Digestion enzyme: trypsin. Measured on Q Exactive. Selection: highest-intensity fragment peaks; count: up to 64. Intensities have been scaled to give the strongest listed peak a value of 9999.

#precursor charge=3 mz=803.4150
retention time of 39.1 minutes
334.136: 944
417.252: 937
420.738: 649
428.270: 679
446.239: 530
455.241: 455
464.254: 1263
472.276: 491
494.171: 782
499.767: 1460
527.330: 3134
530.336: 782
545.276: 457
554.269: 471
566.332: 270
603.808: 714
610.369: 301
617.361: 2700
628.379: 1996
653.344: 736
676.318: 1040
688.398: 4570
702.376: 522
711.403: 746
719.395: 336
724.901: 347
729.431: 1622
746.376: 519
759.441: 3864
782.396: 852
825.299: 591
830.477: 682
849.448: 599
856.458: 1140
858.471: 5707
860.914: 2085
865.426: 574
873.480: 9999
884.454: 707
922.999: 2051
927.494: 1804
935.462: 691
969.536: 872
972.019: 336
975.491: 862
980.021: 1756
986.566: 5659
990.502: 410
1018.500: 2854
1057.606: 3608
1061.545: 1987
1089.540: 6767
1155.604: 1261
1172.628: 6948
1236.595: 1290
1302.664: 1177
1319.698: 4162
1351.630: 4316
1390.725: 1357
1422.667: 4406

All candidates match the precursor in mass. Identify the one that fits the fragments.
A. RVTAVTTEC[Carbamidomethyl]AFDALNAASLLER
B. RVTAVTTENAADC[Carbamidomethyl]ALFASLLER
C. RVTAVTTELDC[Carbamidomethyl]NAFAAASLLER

A, RVTAVTTEC[Carbamidomethyl]AFDALNAASLLER. Count the b and y ions that match: 23 for A, 9 for B and 11 for C.

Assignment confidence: confident, 99%
Marked peaks: y3 = 417.252 | y4 = 530.336 | y5 = 617.361 | y6 = 688.398 | y7 = 759.441 | y8 = 873.480 | y9 = 986.566 | y10 = 1057.606 | y11 = 1172.628 | y12 = 1319.698 | y13 = 1390.725 | b5 = 527.330 | b6 = 628.379 | b7 = 729.431 | b8 = 858.471 | b9 = 1018.500 | b10 = 1089.540 | b10^2 = 545.276 | b11 = 1236.595 | b12 = 1351.630 | b12^2 = 676.318 | b13 = 1422.667 | b16^2 = 860.914 | y8-NH3 = 856.458 | y9-NH3 = 969.536 | y11-NH3 = 1155.604 | y12-NH3 = 1302.664 | b6-H2O = 610.369 | b8-H2O^2 = 420.738 | a8 = 830.477 | a9 = 990.502 | a10 = 1061.545 | int. C[Carbamidomethyl]AFD = 494.171